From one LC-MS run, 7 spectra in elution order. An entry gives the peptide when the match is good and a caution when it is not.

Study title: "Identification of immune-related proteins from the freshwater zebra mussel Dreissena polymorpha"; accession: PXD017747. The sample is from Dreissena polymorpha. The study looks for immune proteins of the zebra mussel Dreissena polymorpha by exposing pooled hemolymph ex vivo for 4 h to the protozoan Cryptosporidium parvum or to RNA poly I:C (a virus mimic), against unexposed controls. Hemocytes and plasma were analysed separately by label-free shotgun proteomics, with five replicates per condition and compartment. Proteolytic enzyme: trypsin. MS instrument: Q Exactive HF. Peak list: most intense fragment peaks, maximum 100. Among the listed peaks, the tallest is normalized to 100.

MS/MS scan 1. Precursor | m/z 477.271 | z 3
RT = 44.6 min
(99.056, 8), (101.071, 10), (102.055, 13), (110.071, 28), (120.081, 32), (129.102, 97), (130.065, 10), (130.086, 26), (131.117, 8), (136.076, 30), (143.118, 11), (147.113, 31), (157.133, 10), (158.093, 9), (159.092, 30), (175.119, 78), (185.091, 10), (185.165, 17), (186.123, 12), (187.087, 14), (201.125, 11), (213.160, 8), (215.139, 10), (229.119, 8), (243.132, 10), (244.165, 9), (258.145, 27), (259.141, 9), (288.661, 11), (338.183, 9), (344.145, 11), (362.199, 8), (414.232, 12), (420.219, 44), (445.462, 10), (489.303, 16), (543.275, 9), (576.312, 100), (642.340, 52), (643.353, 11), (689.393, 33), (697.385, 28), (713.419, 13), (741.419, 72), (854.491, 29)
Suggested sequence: GKIN[+0.9840]DIVLVGGSTR [95%]
Molecular formula: C61H108N18O21
Share of listed intensity explained: 51%
Bonds covered: 7 of 13
Precursor neutral mass: 1428.791 Da
Fragment ions: y6 at 576.312; y1 at 175.119; b7 at 741.419; b6 at 642.340; y4 at 420.219; y7 at 689.393; b8 at 854.491; IV-CO internal at 185.165; a7 at 713.419; b4 at 414.232; b2 at 186.123; IN[+0.9840]D internal at 344.145; y6(2+) at 288.661; y1-NH3 at 158.093; y2-NH3 at 259.141; IV internal at 213.160; b7-H2O(2+) at 362.199; IN[+0.9840] internal at 229.119

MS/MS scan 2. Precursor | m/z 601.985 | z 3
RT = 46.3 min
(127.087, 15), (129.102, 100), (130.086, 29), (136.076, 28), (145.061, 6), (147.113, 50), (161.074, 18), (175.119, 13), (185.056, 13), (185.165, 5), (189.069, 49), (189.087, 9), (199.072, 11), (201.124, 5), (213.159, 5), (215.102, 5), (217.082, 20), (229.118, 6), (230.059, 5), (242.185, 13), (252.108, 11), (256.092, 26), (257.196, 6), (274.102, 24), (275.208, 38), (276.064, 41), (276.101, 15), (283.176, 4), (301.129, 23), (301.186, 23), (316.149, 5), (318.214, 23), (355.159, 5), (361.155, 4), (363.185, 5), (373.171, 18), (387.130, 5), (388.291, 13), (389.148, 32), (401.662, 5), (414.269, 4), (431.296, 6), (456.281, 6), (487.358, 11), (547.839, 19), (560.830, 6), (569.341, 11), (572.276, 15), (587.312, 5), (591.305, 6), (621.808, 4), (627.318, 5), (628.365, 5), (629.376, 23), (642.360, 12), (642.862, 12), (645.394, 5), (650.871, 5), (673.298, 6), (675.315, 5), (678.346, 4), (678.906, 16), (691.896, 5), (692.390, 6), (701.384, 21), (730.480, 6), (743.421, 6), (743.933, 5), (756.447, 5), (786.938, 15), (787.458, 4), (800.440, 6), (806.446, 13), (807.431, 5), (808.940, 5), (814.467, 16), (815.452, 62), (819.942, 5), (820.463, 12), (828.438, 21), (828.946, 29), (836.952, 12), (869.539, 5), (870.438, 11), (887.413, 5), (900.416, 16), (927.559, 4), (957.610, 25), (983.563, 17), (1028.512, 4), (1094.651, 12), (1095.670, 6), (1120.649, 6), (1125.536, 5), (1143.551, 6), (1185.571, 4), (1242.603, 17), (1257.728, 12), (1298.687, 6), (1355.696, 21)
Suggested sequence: no reliable match
Precursor neutral mass: 1802.933 Da

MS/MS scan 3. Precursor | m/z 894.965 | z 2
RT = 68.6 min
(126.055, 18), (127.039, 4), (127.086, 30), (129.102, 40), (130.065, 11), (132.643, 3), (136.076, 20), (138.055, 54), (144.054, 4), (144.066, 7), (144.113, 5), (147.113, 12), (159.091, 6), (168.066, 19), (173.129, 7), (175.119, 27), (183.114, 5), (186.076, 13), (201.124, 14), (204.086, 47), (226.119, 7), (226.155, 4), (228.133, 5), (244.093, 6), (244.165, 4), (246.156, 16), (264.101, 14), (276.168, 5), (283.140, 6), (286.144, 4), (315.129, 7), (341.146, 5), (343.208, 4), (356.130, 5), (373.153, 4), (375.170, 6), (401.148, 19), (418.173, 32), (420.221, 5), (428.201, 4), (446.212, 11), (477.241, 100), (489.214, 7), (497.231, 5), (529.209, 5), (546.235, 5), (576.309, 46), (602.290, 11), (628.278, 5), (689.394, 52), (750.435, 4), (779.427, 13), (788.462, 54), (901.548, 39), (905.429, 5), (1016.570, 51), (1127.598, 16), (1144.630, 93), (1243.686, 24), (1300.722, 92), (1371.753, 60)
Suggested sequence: MDK[+43.0058]AGVQDIVLVGGSTR [90%]
Molecular formula: C74H129N23O26S
Share of listed intensity explained: 62%
Bonds covered: 13 of 16
Precursor neutral mass: 1787.915 Da
Fragment ions: y5 at 477.241; y11 at 1144.630; y13 at 1300.722; y14 at 1371.753; y8 at 788.462; y7 at 689.394; y10 at 1016.570; y6 at 576.309; y9 at 901.548; b3 at 418.173; y1 at 175.119; y12 at 1243.686; b3-NH3 at 401.148; y11-NH3 at 1127.598; b4 at 489.214; QD internal at 244.093; VQ internal at 228.133; b5-NH3 at 529.209; y4 at 420.221; b5 at 546.235; b6-NH3 at 628.278; y2 at 276.168

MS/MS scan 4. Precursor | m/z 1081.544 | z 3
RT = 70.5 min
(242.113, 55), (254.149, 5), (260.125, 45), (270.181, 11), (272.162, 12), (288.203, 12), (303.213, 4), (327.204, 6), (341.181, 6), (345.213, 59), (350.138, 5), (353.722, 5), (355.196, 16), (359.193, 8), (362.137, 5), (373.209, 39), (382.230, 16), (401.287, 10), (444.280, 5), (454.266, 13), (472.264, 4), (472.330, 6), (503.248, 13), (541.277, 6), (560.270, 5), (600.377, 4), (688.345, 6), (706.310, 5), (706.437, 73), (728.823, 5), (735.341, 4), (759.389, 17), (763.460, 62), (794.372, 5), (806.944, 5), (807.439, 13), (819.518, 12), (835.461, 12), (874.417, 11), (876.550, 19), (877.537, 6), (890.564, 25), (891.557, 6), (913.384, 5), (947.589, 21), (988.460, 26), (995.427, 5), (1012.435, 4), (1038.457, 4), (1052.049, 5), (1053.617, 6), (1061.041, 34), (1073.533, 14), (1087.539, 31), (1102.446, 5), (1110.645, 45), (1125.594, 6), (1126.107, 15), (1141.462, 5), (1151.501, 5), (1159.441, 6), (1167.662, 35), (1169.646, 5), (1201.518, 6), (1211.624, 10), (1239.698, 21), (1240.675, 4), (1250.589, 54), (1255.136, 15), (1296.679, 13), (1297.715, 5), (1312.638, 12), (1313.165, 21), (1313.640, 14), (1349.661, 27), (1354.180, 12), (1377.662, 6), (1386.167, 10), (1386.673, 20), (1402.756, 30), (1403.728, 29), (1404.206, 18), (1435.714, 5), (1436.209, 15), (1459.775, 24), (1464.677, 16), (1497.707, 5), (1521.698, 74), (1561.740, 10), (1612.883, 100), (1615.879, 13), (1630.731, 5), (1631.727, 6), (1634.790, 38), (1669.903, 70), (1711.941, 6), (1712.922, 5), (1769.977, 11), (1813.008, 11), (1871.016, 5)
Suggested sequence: TTGIVM[+15.9949]DSGDGVSH[+57.0215]TVPIYEGYALPHAILR [70%]
Precursor neutral mass: 3241.610 Da
Fragment ions: y14 at 1612.883; y6 at 706.437; y6-NH3(2+) at 345.213; b3-H2O at 242.113; y10 at 1110.645; b3 at 260.125; b4 at 373.209; y12 at 1402.756; y8 at 890.564; y11 at 1239.698; b26(2+) isotope at 1386.673; b4-H2O at 355.196; y26(2+) isotope at 1436.209; y23(2+) at 1255.136; PIYE internal at 503.248; b5-H2O at 454.266; y24(2+) at 1312.638; TGI internal at 272.162; y2 at 288.203; y7 at 819.518; y16 at 1813.008; GIV internal at 270.181; y22(2+) at 1211.624; y3 at 401.287; b26(2+) at 1386.167; y25-NH3(2+) at 1377.662; y4 at 472.330; b16 isotope at 1631.727; y15 at 1711.941; y9 at 1053.617; y20(2+) at 1125.594; b16 at 1630.731; y26(2+) at 1435.714; TGI-H2O internal at 254.149; PIYEG internal at 560.270; y14(2+) at 806.944; y6(2+) at 353.722; VM[+15.9949]D internal at 362.137

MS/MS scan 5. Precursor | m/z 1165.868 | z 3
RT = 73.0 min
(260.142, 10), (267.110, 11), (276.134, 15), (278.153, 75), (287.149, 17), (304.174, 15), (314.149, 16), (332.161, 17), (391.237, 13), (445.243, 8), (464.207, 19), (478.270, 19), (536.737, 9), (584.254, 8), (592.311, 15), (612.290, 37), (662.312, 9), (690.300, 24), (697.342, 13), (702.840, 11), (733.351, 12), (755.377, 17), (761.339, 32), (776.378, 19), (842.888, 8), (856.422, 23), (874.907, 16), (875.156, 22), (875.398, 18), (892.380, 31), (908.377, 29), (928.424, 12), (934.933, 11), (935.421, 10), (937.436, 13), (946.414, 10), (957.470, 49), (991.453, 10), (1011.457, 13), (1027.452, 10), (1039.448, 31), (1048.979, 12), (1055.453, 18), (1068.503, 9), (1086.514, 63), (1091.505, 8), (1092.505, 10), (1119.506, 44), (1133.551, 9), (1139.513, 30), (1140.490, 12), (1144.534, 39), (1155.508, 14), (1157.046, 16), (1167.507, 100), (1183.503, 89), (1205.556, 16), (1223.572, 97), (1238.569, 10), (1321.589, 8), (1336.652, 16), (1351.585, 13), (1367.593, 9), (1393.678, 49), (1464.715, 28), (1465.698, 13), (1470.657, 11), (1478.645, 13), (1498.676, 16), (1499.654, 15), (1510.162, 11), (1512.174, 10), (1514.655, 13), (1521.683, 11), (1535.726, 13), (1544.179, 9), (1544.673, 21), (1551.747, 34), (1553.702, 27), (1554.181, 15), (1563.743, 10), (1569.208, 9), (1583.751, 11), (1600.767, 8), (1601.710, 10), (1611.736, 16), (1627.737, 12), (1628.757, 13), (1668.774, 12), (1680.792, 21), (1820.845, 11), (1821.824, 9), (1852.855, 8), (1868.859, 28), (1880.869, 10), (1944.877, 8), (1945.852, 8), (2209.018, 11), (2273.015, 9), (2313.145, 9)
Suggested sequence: FRC[+57.0215]PEAM[+15.9949]FQPSFLGMESAGIHETTYNSIMK [70%]
Precursor neutral mass: 3494.582 Da
Fragment ions: y10 at 1223.572; b9 at 1183.503; y2 at 278.153; y9 at 1086.514; y8 at 957.470; y12 at 1393.678; b9-CH4SO at 1119.506; prec-CH4SO(3+) at 1144.534; y10(2+) at 612.290; y14 at 1551.747; b6 at 761.339; b7 at 908.377; y17 at 1868.859; y13 at 1464.715; b5 at 690.300; y7 at 856.422; y15 at 1680.792; b27-NH3(2+) at 1544.673; b3 at 464.207; y4 at 478.270; y14(2+) at 776.378; b8 at 1055.453; PSF internal at 332.161; b2-NH3 at 287.149; y6 at 755.377; y21(2+) at 1157.046; PSF-H2O internal at 314.149; y11 at 1336.652; FQ internal at 276.134; b2 at 304.174; y5 at 592.311; a9 at 1155.508; y12(2+) at 697.342; y3 at 391.237; b12 at 1514.655; b13 at 1627.737; b20-CH4SO at 2209.018; HE internal at 267.110; y17(2+) at 934.933; b13-CH4SO at 1563.743; a8 at 1027.452; y2-H2O at 260.142; b11 at 1367.593; b20 at 2273.015; a5 at 662.312; b27-H2O(2+) at 1544.179; y9-H2O at 1068.503; b14(2+) at 842.888; PSFL internal at 445.243

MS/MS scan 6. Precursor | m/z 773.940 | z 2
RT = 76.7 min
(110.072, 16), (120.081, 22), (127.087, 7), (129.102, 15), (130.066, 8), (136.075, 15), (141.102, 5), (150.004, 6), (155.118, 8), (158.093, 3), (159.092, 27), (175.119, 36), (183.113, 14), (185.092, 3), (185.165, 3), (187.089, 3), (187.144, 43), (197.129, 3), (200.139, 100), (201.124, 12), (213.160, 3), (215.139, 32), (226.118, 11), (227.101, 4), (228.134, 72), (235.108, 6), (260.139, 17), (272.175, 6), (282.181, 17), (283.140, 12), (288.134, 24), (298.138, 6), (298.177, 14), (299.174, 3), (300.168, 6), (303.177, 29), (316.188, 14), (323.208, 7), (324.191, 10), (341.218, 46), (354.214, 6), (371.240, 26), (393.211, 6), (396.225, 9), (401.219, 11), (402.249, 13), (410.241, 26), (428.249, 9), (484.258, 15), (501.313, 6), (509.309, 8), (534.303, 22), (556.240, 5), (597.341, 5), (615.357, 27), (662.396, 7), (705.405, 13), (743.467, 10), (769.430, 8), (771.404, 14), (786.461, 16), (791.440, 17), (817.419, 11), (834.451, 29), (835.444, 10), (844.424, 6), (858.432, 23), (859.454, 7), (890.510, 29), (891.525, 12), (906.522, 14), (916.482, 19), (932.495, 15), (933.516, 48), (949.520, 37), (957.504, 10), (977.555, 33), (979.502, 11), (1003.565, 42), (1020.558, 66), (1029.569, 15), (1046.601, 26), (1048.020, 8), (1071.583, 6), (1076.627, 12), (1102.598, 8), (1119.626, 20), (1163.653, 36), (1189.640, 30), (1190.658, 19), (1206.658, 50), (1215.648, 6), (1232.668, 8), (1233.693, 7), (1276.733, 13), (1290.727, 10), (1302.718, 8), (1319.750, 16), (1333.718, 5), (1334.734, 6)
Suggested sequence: NLLSVAYK[+43.0058]NVVGAR [90%]
Molecular formula: C68H115N21O20
Share of listed intensity explained: 42%
Bonds covered: 11 of 13
Precursor neutral mass: 1545.865 Da
Fragment ions: a2 at 200.139; b2 at 228.134; y9 at 1020.558; y11 at 1206.658; b3 at 341.218; y8 at 949.520; y1 at 175.119; y11-NH3 at 1189.640; y3 at 303.177; y6 at 615.357; b4-H2O at 410.241; y10 at 1119.626; y7 at 786.461; y12 at 1319.750; y8-NH3 at 932.495; Y immonium at 136.075; LS-H2O internal at 183.113; y4 at 402.249; LS internal at 201.124; b3-NH3 at 324.191; b4 at 428.249; y10-NH3 at 1102.598; b5-H2O at 509.309; y7-NH3 at 769.430; y12-NH3 at 1302.718; b3-H2O at 323.208; y5 at 501.313; AY internal at 235.108; y1-NH3 at 158.093

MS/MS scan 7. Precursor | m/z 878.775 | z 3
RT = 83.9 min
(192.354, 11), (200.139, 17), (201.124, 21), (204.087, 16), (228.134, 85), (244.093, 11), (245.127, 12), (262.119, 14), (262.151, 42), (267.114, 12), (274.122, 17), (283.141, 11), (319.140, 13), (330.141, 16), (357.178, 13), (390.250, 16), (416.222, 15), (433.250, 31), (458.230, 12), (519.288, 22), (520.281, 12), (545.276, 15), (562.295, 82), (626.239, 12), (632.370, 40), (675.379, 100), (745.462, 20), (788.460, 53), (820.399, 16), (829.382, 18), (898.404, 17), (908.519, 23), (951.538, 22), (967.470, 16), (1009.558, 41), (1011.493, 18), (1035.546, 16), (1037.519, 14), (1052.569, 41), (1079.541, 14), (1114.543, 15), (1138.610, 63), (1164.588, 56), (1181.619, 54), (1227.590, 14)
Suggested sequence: INFDTSGYISGANIETYLLEK[+43.0058]SR [90%]
Molecular formula: C116H180N30O40
Share of listed intensity explained: 62%
Bonds covered: 11 of 22
Precursor neutral mass: 2633.303 Da
Fragment ions: y5 at 675.379; b2 at 228.134; y4 at 562.295; y9-NH3 at 1164.588; y9 at 1181.619; y6 at 788.460; y2 at 262.151; y8 at 1052.569; y3 at 433.250; y7 at 951.538; IS internal at 201.124; b9 at 1011.493; b8 at 898.404; a2 at 200.139; SGAN internal at 330.141; y8-NH3 at 1035.546; y4-NH3 at 545.276; y3-NH3 at 416.222; NF internal at 262.119; NIE internal at 357.178; y2-NH3 at 245.127